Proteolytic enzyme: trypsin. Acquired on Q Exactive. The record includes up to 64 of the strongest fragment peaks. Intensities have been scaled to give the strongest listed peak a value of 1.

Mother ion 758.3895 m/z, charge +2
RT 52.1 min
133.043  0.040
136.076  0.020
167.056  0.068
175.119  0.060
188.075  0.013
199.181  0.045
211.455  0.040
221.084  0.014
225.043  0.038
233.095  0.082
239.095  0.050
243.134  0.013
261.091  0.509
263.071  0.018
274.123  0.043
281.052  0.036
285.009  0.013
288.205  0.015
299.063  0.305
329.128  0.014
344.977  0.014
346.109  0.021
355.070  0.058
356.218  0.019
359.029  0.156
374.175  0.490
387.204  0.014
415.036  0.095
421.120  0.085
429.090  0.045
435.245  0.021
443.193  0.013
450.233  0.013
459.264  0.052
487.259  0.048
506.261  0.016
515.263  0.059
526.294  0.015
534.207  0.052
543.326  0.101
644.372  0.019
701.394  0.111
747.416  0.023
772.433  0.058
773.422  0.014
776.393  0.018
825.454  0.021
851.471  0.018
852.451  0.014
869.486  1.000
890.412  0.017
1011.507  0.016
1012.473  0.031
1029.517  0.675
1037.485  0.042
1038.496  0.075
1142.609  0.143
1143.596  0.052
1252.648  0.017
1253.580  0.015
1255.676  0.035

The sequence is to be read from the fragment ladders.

The precursor at m/z 758.3895, charge 2+, has a neutral mass of 1514.764 Da.

The y series goes from the C-terminus, and its starting value is water plus a proton (19.018):
y1 175.119: +156.101 = R
y2 288.205: +113.086 = L/I
y ion 543.326: +255.121 = an unresolved gap
y ion 644.372: +101.046 = T
y ion 701.394: +57.022 = G
y ion 772.433: +71.039 = A
y ion 869.486: +97.053 = P
y ion 1029.517: +160.031 = C(+57.02)
y ion 1142.609: +113.092 = L/I
y ion 1255.676: +113.067 = L/I
Gap between the last y ion and the whole peptide (MH+): 260.10 = perhaps E + M (order unknown)

The b ladder begins at 1.007 (a proton) and is read from the N-terminus:
b2 261.091: +260.084 = perhaps E + M (order unknown)
b3 374.175: +113.084 = L/I
b4 487.259: +113.084 = L/I

Together the steps give <260.084>LLC[Carbamidomethyl]PAGT<255.121>LR, with each open stretch written as its mass. L is written for L/I.

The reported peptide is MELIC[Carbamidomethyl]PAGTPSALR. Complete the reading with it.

260.084: ME, 260.083 by calculation
255.121: PSA, 255.122 by calculation
Whole peptide: calculated 1514.759 Da, measured 1514.764.

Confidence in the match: confident
Fragment matches:
175.119,y1
288.205,y2
543.326,y5
644.372,y6
701.394,y7
772.433,y8
869.486,y9
435.245,y9^2
1029.517,y10
515.263,y10^2
1142.609,y11
1255.676,y12
261.091,b2
374.175,b3
487.259,b4
526.294,y5-NH3
851.471,y9-H2O
852.451,y9-NH3
1011.507,y10-H2O
506.261,y10-H2O^2
233.095,a2
459.264,a4
243.134,internal-EL
274.123,internal-IC[Carbamidomethyl]
329.128,internal-C[Carbamidomethyl]PA
356.218,internal-ELI
387.204,internal-LIC[Carbamidomethyl]
133.043,imm(C(cam))